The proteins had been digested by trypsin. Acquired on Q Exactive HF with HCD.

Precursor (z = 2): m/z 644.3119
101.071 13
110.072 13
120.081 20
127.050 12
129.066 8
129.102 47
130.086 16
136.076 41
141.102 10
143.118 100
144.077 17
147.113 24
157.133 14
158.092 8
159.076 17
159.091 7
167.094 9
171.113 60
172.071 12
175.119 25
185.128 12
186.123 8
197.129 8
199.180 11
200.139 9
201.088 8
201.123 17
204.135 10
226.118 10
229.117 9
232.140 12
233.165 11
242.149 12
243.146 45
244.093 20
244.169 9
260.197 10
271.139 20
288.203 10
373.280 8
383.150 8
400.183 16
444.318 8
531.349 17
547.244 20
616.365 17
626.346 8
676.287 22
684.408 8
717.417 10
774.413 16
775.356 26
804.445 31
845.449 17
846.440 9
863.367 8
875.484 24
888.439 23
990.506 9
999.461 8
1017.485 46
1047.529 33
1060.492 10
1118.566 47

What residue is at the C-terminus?
R, arginine.

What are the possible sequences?
(cam)-NVELVEGEEGR, 85%

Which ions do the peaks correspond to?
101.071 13 ?
110.072 13 ?
120.081 20 ?
127.050 12 ?
129.066 8 ?
129.102 47 ?
130.086 16 ?
136.076 41 ?
141.102 10 ?
143.118 100 ?
144.077 17 a1
147.113 24 ?
157.133 14 ?
158.092 8 y1-NH3
159.076 17 ?
159.091 7 ?
167.094 9 ?
171.113 60 ?
172.071 12 b1
175.119 25 y1
185.128 12 ?
186.123 8 ?
197.129 8 ?
199.180 11 ?
200.139 9 ?
201.088 8 ?
201.123 17 ?
204.135 10 ?
226.118 10 ?
229.117 9 ?
232.140 12 y2
233.165 11 ?
242.149 12 ?
243.146 45 a2
244.093 20 ?
244.169 9 ?
260.197 10 ?
271.139 20 b2
288.203 10 ?
373.280 8 ?
383.150 8 ?
400.183 16 b3
444.318 8 ?
531.349 17 ?
547.244 20 y5
616.365 17 ?
626.346 8 ?
676.287 22 y6
684.408 8 ?
717.417 10 ?
774.413 16 ?
775.356 26 y7
804.445 31 ?
845.449 17 ?
846.440 9 ?
863.367 8 ?
875.484 24 ?
888.439 23 y8
990.506 9 ?
999.461 8 y9-H2O
1017.485 46 y9
1047.529 33 ?
1060.492 10 ?
1118.566 47 ?

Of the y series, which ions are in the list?
y1, y2, y5, y6, y7, y8 and y9.